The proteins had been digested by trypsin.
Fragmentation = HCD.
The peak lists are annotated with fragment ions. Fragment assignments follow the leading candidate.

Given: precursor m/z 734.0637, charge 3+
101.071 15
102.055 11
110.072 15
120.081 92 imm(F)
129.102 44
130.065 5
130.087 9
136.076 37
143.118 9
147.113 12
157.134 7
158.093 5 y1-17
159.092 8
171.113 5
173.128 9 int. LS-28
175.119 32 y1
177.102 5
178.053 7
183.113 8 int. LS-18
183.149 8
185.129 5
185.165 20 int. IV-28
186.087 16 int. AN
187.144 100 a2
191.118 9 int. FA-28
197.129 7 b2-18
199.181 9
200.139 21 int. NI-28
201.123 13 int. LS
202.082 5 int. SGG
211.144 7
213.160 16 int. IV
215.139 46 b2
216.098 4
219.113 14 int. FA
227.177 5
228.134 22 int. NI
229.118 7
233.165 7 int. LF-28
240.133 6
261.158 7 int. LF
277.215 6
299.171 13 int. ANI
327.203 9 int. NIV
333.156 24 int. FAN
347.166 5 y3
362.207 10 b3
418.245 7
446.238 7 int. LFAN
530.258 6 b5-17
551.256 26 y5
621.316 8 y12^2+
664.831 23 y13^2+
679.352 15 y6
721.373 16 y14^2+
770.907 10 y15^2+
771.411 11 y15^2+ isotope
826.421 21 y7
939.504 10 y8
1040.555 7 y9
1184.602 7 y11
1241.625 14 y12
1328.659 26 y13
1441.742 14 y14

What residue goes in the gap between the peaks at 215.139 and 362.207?
Observed 147.068, residue mass 147.068, matched to phenylalanine (F).

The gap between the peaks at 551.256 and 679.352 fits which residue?
For a gap of 128.096, the match is lysine (K), with residue mass 128.095.

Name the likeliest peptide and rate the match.
TLFANIVLSGGSTLFKGFGDR
Match confidence: 0.99

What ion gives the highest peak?
m/z 187.144 = a2; the first 2 residues (TL), charge 1+, minus CO.

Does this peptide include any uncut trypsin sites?
Yes, 1: after K16.